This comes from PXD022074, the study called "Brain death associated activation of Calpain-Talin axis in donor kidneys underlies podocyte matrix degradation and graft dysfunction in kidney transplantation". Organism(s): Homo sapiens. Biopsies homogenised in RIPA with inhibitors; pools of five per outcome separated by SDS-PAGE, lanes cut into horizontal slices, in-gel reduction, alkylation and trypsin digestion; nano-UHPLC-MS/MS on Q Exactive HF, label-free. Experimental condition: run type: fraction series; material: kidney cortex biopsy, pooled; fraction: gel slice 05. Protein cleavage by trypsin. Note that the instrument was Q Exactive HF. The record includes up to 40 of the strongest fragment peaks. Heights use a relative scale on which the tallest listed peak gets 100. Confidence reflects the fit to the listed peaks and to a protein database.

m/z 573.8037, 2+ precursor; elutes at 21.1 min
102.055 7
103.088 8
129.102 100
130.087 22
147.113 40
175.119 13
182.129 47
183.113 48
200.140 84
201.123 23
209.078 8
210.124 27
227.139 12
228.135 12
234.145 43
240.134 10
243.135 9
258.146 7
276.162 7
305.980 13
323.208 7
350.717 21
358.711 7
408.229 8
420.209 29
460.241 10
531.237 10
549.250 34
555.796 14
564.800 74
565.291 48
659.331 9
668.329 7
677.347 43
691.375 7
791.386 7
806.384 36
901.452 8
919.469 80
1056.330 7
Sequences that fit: {"QVLEKEGESK": "99%"}
Monoisotopic mass: 1145.5928 Da
Error: +0.0 ppm
Matched intensity: 73%
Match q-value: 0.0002
Source protein: Nuclear mitotic apparatus protein 1 (NUMA1, Q14980)
Position in protein: 1240-1249
Taxon: Homo sapiens
Precursor neutral mass: 1145.593 Da
Stretches of unproven order: Q1-V2, G7-E8
Identified fragments:
102.055 7 E immonium
103.088 8 none
129.102 100 y1-H2O
130.087 22 y1-NH3
147.113 40 y1
175.119 13 none
182.129 47 none
183.113 48 none
200.140 84 a2
201.123 23 none
209.078 8 none
210.124 27 b2-H2O
227.139 12 none
228.135 12 b2
234.145 43 y2
240.134 10 int. EK-H2O
243.135 9 int. LE
258.146 7 int. EK
276.162 7 none
305.980 13 none
323.208 7 b3-H2O
350.717 21 none
358.711 7 none
408.229 8 none
420.209 29 y4
460.241 10 y8++
531.237 10 y5-H2O
549.250 34 y5
555.796 14 none
564.800 74 parent-H2O++
565.291 48 parent-NH3++
659.331 9 y6-H2O
668.329 7 none
677.347 43 y6
691.375 7 none
791.386 7 none
806.384 36 y7
901.452 8 none
919.469 80 y8
1056.330 7 none